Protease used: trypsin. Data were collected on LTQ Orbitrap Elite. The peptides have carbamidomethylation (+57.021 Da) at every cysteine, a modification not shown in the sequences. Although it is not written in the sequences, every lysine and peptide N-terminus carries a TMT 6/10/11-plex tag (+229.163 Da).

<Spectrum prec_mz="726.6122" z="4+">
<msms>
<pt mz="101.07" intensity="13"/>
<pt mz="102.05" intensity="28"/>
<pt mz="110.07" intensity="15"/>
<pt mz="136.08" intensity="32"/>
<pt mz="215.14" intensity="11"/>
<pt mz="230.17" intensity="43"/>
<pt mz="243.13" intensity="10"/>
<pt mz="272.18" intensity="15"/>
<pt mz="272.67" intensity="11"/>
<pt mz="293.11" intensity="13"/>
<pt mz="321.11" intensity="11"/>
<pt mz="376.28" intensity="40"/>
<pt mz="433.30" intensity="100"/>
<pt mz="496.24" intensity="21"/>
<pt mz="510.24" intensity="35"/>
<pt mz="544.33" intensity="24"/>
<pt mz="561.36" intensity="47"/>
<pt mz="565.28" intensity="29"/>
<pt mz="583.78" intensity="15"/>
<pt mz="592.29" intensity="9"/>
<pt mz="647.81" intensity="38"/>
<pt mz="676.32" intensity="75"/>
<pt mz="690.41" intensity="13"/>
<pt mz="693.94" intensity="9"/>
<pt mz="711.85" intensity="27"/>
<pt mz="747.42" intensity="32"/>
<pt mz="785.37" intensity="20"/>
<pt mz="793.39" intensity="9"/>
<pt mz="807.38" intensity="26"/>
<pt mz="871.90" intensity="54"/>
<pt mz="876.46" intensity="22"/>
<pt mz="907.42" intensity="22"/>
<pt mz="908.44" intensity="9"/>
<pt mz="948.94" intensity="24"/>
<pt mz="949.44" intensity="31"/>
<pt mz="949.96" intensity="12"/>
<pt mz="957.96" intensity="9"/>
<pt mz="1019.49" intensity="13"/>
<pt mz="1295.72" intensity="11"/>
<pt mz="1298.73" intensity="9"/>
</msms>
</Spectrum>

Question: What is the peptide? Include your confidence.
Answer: GYDYGPHFQGVYEATLEGEQGK, 0.99

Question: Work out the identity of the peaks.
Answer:
ion	m/z
y1	376.28
y2	433.30
y3	561.36
y4	690.41
y5	747.42
y6	876.46
b3	565.28
b5	785.37
b7(2+)	510.24
b8(2+)	583.78
b9(2+)	647.81
b10(2+)	676.32
b12(2+)	807.38
b13(2+)	871.90
b14(2+)	907.42
y3-17	544.33
y3-17(2+)	272.67
b15-18(2+)	948.94
b15-17(2+)	949.44
internal TL	215.14
internal LE	243.13
internal YE	293.11
imm. Q	101.07
imm. E	102.05
imm. H	110.07
imm. Y	136.08
whole tag	230.17

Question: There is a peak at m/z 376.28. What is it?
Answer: Ion y1 is the peak at m/z 376.28: the last residue (K), charge 1+.

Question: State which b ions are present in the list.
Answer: b3, b5, b7, b8, b9, b10, b12, b13 and b14.

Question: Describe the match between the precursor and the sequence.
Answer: Theory gives m/z 726.6118; the error is then +0.6 ppm.